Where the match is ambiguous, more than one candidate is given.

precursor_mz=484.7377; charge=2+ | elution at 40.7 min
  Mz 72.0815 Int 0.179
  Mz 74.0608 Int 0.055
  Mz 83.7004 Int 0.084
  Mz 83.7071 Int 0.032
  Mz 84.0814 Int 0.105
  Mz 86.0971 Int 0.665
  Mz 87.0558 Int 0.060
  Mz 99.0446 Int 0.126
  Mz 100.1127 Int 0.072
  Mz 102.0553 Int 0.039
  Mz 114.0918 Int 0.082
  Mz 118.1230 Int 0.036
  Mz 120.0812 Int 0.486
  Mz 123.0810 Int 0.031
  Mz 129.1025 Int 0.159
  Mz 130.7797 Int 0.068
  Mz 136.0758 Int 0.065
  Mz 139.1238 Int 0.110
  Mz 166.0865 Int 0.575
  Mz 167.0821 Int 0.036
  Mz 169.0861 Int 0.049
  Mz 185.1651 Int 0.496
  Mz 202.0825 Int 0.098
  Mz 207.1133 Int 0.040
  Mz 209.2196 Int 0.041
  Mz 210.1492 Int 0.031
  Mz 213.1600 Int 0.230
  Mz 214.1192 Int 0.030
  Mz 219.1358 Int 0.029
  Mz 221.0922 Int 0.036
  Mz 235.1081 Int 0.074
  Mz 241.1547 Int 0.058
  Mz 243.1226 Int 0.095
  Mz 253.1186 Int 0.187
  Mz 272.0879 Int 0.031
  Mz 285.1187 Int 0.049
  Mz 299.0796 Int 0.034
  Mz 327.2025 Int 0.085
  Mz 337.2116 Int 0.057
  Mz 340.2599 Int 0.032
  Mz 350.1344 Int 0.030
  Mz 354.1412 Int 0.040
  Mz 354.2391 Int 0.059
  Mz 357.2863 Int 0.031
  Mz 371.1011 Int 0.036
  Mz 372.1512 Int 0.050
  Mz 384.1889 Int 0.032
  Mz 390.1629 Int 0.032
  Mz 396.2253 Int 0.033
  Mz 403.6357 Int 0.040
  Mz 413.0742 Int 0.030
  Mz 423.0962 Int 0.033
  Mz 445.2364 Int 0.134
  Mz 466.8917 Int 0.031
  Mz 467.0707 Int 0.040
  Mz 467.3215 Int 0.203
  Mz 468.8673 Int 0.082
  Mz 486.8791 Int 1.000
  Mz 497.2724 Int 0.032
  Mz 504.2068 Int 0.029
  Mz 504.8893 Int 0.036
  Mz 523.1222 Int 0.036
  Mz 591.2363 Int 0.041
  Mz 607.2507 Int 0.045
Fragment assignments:
- 166.0865: y1 +F
- 253.1186: y2 +S
- 213.1600: b2 +IV
- 327.2025: b3 +N
- 235.1081: y2-H2O
- 350.1344: y3-NH3
- 396.2253: b4-H2O
- 497.2724: b5-H2O
- 185.1651: a2
- 202.0825: NS internal
- 214.1192: VN internal
- 390.1629: NSTS internal
- 72.0815: immonium V
- 74.0608: immonium T
- 86.0971: immonium L/I
- 87.0558: immonium N
- 120.0812: immonium F
Possible sequences:
- IVNSTSNSF	90%
Modifications: none
Precursor mass error: -0.2 ppm
Intensity explained: 48%
Bond coverage: 4 of 8
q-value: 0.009
Protein match: Protein mono-ADP-ribosyltransferase PARP14 (PARP14, Q460N5)

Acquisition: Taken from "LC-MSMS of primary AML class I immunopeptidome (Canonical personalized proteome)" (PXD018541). The sample was prepared from Homo sapiens. Sample conditions: material: leukemic blasts; clinical group: acute myeloid leukemia; extract: MHC class I peptides. Protease treatment was omitted before the peptides were measured. The mass spectrometer was Q Exactive HF.